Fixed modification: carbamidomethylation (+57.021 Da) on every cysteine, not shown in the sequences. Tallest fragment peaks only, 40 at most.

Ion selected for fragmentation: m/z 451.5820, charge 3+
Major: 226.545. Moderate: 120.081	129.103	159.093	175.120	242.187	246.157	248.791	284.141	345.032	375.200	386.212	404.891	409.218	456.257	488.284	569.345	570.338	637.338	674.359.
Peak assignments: 120.081 is immonium F, 456.257 is b4, 175.120 is y1, 569.345 is b5, 637.338 is y5, 409.218 is y3
Peptide: RDALLFDIFSR, high, 99%
Formula: C62H97N17O17
Calculated monoisotopic mass: 1351.7248 Da
Precursor mass error: -0.5 ppm
Bond coverage: 5 of 10
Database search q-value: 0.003
Source protein: Nonmuscle myosin heavy chain b (DAEQUDRAFT_732373, A0A165LNU6)
Protein positions: 819-829
Measured neutral mass: 1351.724 Da
Stretches of unproven order: R1-L4, D7-I8, F9-S10

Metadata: Sample: Fomitopsis pinicola. enzyme=trypsin. These spectra were measured on Orbitrap Exploris 480.